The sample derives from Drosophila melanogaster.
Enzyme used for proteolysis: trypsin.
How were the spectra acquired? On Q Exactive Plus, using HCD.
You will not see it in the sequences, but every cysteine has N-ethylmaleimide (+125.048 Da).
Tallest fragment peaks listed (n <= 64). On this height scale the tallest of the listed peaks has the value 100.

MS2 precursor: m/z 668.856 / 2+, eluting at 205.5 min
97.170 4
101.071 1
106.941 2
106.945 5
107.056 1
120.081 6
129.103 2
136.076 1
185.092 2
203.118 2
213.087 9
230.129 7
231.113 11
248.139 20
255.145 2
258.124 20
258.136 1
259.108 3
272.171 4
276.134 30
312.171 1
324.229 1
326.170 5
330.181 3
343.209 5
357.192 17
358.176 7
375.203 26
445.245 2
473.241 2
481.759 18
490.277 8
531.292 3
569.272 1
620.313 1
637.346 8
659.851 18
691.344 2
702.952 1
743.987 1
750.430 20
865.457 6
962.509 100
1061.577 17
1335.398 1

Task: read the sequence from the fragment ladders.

At charge 2+, a precursor m/z of 668.856 gives a neutral mass of 1335.697 Da.

The y-ion series, read from the C-terminus, with a start of 19.018 (water plus a proton):
y2 272.171: +253.153 = a gap, perhaps P + R
y3 343.209: +71.038 = A
y4 490.277: +147.068 = F
y5 637.346: +147.069 = F
y6 750.430: +113.084 = L/I
y7 865.457: +115.027 = D
y8 962.509: +97.052 = P
y9 1061.577: +99.068 = V
Between the last y ion and the whole peptide (MH+): 275.13 = a gap, perhaps F + Q, or K + M(+15.99)

b series, N-terminal end first, starting from the mass of a proton (1.007):
b2 276.134: +275.127 = a gap, perhaps F + Q, or K + M(+15.99)
b3 375.203: +99.069 = V

The steps fix [275.127]VPDLFFA[253.153], where a mass stands for residues that they leave open. Leu and Ile weigh the same, so both are written L.

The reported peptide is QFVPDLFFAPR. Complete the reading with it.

275.127 = QF (calculated 275.127)
253.153 = PR (calculated 253.154)
Peptide mass: 1335.698 Da (calculated).

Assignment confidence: high, 99%
Peak annotations:
  101.071 a1
  120.081 imm. F
  185.092 int(PD-CO)
  213.087 int(PD)
  248.139 a2
  255.145 y2-NH3
  258.124 b2-H2O
  259.108 b2-NH3
  272.171 y2
  276.134 b2
  326.170 int(PDL)
  343.209 y3
  357.192 b3-H2O
  358.176 b3-NH3
  375.203 b3
  473.241 y8-NH3++
  481.759 y8++
  490.277 y4
  531.292 y9++
  569.272 b5-H2O
  620.313 y5-NH3
  637.346 y5
  659.851 precursor-H2O++
  691.344 int(PDLFFA)
  750.430 y6
  865.457 y7
  962.509 y8
  1061.577 y9